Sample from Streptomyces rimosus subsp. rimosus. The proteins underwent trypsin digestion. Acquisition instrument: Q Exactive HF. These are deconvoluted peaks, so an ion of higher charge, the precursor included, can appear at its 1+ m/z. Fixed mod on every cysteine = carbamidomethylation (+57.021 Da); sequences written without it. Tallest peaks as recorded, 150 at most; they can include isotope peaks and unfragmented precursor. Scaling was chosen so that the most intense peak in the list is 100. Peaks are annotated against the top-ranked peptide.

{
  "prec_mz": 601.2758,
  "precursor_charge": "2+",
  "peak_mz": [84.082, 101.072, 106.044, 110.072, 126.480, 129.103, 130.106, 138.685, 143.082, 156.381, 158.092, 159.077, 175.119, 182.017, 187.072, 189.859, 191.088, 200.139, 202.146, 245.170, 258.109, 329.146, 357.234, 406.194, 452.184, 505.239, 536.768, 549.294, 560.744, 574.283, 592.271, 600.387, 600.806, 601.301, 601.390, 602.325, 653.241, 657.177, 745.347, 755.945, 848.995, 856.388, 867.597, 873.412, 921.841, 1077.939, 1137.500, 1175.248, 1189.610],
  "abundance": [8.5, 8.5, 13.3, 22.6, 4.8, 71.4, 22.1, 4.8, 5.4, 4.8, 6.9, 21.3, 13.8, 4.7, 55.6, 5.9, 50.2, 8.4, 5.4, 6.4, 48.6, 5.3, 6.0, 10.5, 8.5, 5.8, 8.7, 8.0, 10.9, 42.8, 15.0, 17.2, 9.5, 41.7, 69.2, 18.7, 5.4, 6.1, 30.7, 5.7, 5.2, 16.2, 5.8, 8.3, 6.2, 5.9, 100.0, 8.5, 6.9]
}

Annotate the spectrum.
406.194 y4, 574.283 y6, 745.347 y8, 873.412 y9, 187.072 b2, 258.109 b3, 329.146 b4, 129.103 y1-H2O, 856.388 y9-NH3, 159.077 a2, 592.271 prec-H2O++, 84.082 imm. K-NH3, 101.072 imm. Q

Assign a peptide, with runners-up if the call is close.
DAAAQGNPASDGK (0.99)

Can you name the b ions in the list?
b2, b3 and b4.

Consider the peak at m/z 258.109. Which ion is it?
At m/z 258.109: b3, corresponding to the first 3 residues (DAA), charge 1+.